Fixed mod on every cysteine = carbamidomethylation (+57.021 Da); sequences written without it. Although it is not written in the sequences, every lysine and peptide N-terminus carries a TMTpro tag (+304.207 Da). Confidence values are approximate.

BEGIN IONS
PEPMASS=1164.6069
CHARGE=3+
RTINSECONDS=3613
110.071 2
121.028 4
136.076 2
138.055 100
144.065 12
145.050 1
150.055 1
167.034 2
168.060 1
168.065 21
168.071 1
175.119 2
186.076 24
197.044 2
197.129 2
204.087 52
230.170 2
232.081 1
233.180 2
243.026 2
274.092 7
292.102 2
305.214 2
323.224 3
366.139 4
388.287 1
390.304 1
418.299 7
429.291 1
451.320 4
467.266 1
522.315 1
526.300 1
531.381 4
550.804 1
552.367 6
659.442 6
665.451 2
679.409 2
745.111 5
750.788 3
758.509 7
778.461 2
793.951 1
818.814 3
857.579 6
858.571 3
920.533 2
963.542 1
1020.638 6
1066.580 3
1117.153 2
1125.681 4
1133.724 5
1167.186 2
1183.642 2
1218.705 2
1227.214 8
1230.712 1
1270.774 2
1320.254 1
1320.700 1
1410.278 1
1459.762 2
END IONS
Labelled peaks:
ox HexNAc fragment 138.055
ox HexNAc 204.087
ox HexNAc-H2O 186.076
ox HexNAc-2H2O 168.065
ox HexNAc fragment 144.065
Y1++ 1227.214
b4 758.509
b1 418.299
b5 857.579
b3 659.442
y2 552.367
b6 1020.638
b7 1133.724
ox HexHexNAc 366.139
Y0++ 1125.681
y1 451.320
b2 531.381
Y0+++ 750.788
tag ion 305.214
b9++ 679.409
imm(H) 110.071
b8 1270.774
y3 665.451
imm(Y) 136.076
y6-NH3 963.542
y7-NH3++ 550.804
a1 390.304
y8 1230.712
ID: LLQVVYLHSNNITK with an N-glycan of about 1241 Da, composition not settled, 90%

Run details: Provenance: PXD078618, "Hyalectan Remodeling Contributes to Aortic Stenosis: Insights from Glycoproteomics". Species sampled: Homo sapiens. Experimental condition: material: aortic valve leaflet; extract: guanidine HCl extract, glycopeptide enriched (HILIC-Z); multiplexed groups: control valve, noncalcified and calcified regions of diseased valve, pooled reference. Cleaved with trypsin. The fragmentation method was HCD, and the measurements were made on Orbitrap Ascend.